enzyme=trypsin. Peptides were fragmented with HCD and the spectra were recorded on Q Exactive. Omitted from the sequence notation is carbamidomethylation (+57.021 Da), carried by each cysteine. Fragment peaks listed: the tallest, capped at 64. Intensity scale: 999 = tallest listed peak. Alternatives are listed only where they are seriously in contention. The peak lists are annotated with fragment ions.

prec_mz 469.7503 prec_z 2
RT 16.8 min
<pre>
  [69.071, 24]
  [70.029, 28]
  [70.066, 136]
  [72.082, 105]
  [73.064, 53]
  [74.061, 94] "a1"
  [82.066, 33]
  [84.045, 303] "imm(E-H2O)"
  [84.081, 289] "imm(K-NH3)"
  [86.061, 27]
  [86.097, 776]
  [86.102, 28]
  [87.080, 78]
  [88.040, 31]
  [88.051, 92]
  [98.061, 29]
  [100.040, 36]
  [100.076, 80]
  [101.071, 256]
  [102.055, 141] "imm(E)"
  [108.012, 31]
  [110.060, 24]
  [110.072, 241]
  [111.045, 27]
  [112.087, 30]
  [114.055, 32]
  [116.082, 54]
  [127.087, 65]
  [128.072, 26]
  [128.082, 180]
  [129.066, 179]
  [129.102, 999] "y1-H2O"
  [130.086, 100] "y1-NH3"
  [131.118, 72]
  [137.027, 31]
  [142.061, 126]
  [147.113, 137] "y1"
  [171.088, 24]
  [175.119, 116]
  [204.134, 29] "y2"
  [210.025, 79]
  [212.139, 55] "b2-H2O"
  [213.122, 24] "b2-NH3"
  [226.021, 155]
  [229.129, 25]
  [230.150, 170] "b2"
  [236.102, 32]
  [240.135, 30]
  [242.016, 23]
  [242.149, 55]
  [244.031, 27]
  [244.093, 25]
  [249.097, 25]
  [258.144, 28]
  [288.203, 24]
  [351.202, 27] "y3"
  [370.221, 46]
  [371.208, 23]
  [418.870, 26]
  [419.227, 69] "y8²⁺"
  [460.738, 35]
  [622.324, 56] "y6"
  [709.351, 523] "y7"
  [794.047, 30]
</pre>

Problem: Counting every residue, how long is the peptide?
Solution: Residues: 9.

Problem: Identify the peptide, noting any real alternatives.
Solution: TKSAEAFGK [0.99]

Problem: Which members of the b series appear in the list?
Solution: b2.

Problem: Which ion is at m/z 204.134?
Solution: m/z 204.134 corresponds to y2, i.e. the last 2 residues (GK), charge 1+.

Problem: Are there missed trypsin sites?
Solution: 1: after K2.

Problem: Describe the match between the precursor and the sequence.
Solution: That is an error of -0.9 ppm, since the calculated m/z is 469.7507.